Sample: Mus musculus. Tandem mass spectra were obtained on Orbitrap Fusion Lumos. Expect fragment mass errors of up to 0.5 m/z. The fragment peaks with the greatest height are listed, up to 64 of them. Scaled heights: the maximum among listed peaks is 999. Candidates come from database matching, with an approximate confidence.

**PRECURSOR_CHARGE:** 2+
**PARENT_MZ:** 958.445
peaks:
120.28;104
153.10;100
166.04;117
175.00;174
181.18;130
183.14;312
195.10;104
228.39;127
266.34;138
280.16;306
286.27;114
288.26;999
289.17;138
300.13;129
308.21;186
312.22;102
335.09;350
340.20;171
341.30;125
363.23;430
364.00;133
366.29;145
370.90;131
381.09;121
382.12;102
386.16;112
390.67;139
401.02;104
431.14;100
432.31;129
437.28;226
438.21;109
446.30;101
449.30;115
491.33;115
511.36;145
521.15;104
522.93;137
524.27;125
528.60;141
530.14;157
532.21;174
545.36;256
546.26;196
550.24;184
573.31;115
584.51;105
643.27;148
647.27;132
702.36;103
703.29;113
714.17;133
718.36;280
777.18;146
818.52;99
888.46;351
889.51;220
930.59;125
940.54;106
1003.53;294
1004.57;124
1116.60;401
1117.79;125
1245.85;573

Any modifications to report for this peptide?
Yes, this peptide has cyclisation to pyroglutamate on the N-terminus and phosphorylation on T3.

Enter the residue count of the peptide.
16 amino acid residues.

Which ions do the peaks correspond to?
166.04 is b2-NH3+, 183.14 is b2+, 288.26 is y2+, 363.23 is b4-H3PO4+, 530.14 is a5+, 532.21 is y4+, 573.31 is b6-H3PO4+, 643.27 is a6+, 702.36 is b7-H3PO4+, 718.36 is y5+, 777.18 is y13++, 888.46 is y7+, 889.51 is y7+ iso1, 1003.53 is y8+, 1004.57 is y8+ iso1, 1116.60 is y9+, 1117.79 is y9+ iso1, 1245.85 is y10+

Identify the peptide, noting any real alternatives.
(pyro)-QAT(ph)PPIELDAVWEDIR
Assignment confidence: almost certain